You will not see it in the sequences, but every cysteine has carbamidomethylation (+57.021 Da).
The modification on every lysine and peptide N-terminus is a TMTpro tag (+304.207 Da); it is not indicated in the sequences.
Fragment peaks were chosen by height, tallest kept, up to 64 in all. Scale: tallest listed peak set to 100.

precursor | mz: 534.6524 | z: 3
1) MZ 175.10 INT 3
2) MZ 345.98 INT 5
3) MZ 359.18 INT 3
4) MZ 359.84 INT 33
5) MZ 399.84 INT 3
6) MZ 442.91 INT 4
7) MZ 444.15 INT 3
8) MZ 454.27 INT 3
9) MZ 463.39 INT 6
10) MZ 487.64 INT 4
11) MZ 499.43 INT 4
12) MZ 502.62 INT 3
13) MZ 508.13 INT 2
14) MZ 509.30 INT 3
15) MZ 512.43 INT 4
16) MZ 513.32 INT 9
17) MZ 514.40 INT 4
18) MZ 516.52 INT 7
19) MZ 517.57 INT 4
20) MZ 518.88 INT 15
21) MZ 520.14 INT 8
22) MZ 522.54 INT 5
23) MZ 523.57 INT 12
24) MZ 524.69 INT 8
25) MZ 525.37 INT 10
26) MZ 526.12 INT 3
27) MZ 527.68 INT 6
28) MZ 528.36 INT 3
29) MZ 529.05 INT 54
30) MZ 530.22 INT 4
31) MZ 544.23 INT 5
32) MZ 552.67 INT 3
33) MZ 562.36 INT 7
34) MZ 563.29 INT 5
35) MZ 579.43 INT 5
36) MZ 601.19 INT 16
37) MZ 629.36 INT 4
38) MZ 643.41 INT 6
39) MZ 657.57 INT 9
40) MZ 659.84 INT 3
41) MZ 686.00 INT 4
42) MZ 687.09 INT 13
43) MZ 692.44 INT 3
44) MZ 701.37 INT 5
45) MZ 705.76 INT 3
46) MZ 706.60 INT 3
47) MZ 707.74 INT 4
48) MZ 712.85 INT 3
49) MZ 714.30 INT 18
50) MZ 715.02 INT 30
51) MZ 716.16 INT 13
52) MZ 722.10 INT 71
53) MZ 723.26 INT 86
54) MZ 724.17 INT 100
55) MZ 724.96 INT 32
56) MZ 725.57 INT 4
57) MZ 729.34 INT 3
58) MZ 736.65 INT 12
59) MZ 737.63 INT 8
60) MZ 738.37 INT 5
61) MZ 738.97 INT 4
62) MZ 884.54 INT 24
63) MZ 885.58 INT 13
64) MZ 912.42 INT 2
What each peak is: 529.05 = p-H2O^3, 359.84 = b4^2, 884.54 = y8, 714.30 = b11^2, 601.19 = b9^2, 885.58 = y8+i, 657.57 = b10^2, 562.36 = b3, 463.39 = b2, 442.91 = y8^2, 629.36 = y5, 175.10 = y1
Top candidate: SAVRPASLNLNR, probability 0.99
Modifications: only the fixed ones
Bonds covered: 7 of 11
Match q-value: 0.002
Species: Homo sapiens
Neutral mass: 1600.935 Da
Residues whose order the peaks leave open: S1-A2, P5-S7, L8-N9

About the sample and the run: The sample material stems from Homo sapiens. Recorded for this sample: strain: HEK293A; material: cells; extract: streptavidin pulldown of biotinylated proteins; multiplexed conditions: Galphaq(Q209L)-TurboID, Galphaq(wild type)-TurboID, TurboID-CaaX control. The protease here was trypsin. Instrument: Orbitrap Fusion (fragmentation by CID). Fragment masses are of low resolution, good to about 0.5 m/z.